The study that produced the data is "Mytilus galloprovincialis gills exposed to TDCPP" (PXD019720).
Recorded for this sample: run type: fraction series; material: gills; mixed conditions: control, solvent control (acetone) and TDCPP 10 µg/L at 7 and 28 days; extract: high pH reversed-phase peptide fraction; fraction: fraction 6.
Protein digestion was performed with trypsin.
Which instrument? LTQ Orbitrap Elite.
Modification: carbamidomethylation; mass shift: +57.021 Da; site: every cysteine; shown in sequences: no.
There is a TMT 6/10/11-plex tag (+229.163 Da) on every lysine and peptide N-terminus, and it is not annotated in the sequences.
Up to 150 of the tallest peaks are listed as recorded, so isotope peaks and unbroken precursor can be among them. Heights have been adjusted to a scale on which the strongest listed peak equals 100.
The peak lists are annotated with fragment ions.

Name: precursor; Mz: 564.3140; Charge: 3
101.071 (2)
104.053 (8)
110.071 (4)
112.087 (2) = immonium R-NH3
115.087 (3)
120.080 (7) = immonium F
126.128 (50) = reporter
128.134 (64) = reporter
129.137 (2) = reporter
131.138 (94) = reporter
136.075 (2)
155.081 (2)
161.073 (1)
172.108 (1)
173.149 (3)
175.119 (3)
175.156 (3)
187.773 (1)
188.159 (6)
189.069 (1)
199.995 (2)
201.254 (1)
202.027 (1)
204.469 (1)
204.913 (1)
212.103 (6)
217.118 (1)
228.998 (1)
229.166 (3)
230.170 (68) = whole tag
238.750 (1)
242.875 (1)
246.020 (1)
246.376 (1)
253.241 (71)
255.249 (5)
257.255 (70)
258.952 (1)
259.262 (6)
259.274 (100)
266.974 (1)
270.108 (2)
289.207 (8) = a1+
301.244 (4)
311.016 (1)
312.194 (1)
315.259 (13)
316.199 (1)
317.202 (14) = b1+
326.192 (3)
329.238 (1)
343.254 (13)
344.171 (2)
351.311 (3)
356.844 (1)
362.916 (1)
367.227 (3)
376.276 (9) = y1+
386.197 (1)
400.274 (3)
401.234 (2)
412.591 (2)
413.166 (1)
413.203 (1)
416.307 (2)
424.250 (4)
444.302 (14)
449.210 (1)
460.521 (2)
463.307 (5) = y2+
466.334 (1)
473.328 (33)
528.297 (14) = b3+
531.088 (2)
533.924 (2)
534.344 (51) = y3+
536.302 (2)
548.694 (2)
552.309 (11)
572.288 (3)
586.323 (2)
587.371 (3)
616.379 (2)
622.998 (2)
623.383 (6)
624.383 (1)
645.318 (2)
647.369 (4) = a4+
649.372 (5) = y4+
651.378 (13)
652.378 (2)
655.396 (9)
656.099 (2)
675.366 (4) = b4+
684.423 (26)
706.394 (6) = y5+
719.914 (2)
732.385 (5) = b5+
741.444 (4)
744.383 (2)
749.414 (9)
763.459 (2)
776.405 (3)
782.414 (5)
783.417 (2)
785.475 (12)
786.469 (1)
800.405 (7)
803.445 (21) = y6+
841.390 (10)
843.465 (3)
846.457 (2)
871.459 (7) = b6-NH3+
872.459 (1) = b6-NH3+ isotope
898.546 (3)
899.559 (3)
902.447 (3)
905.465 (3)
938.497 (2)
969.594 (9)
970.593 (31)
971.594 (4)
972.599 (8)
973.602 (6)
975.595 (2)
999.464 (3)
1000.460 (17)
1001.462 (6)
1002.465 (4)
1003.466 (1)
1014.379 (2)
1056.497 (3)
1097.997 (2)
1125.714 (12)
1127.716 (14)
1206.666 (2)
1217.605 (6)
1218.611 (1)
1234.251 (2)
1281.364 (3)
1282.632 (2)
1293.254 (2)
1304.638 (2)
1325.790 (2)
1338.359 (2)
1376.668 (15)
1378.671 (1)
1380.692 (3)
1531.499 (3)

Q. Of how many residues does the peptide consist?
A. A total of 12 residues.

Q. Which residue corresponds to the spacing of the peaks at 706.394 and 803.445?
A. The residue matching the gap of 97.051 is proline (P), residue mass 97.053.

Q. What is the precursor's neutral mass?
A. 1689.920 Da [(m/z − 1.00728) × 3].

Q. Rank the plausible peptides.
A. SPNFGRPGN(deam)ASK (confidence 99%)

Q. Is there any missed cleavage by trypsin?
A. Zero missed sites.

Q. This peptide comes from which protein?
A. Myosin heavy chain 6/7 (MGAL_10B051510, A0A8B6GIC2), residues 565 to 576 (other genes whose proteins hold it: 1).